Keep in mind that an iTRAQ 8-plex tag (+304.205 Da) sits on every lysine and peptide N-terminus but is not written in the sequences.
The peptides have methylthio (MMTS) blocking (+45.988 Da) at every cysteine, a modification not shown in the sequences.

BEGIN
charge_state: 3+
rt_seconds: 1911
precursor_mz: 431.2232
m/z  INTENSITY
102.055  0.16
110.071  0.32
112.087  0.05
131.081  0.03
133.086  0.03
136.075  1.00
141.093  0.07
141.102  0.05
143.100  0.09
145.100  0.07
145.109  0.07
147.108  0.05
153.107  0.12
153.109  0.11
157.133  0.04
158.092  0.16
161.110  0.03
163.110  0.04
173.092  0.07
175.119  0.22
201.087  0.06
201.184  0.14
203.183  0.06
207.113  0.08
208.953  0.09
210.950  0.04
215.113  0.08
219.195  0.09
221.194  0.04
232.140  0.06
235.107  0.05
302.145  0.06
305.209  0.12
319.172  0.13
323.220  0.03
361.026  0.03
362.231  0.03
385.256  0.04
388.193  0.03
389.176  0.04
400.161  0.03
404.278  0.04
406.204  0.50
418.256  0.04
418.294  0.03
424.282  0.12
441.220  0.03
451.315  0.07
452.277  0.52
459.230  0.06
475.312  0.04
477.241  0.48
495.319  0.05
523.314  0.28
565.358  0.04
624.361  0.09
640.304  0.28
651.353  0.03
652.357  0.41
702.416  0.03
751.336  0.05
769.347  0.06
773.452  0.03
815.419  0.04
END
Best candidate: FAEYASSGR
Probability: 99%
Calculated monoisotopic mass: 1290.6511 Da
Precursor error: -2.6 ppm
Backbone bonds with an ion: 8 of 8
Labelled peaks: [(175.119, "y1"), (232.140, "y2"), (319.172, "y3"), (406.204, "y4"), (477.241, "y5"), (640.304, "y6"), (769.347, "y7"), (452.277, "b1"), (523.314, "b2"), (652.357, "b3"), (815.419, "b4"), (158.092, "y1-NH3"), (215.113, "y2-NH3"), (302.145, "y3-NH3"), (388.193, "y4-H2O"), (389.176, "y4-NH3"), (459.230, "y5-H2O"), (751.336, "y7-H2O"), (424.282, "a1"), (495.319, "a2"), (624.361, "a3"), (173.092, "int. AE-CO"), (201.087, "int. AE"), (207.113, "int. YA-CO"), (235.107, "int. YA"), (102.055, "imm E"), (112.087, "imm R-NH3"), (136.075, "imm Y"), (305.209, "whole tag")]

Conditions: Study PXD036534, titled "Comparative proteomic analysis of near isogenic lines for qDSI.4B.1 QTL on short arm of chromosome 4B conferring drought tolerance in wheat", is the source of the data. Organism(s): Triticum aestivum. Recorded for this sample: strain: near-isogenic line pair qDSI.4B.1-8; material: flag leaf; time: 7 days after anthesis; fraction: 8. Digestion enzyme: trypsin. MS instrument: Q Exactive HF.